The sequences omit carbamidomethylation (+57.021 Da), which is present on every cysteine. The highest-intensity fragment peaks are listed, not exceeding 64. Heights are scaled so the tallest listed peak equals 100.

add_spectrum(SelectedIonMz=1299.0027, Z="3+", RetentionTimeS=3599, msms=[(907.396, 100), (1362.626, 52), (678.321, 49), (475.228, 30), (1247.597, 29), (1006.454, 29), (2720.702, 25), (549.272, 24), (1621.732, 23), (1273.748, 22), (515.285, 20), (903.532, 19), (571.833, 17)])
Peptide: HLAGLGALGLGSLITELTANEELTGTDGALVNDEGW(+31.99)VR, outside chance
What each peak is: 475.228 -> y3-NH3 | 515.285 -> b12-H2O 2+ | 549.272 -> y4 | 571.833 -> b13-H2O 2+ | 678.321 -> y5 | 903.532 -> b10 | 907.396 -> y7 | 1006.454 -> y8 | 1247.597 -> y11 | 1273.748 -> b14 | 1362.626 -> y12 | 1621.732 -> y15

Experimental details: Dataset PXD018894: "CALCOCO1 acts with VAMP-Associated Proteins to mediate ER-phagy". Sample origin: Homo sapiens. The sample: strain: Flp-In T-REx HEK293; material: cell lysate; genotype: stable expression of EGFP-CALCOCO1; treatment: bait: EGFP-CALCOCO1; extract: GFP immunoprecipitate. Enzyme used for proteolysis: trypsin. For these measurements the instrument was Q Exactive and fragmentation was done by HCD.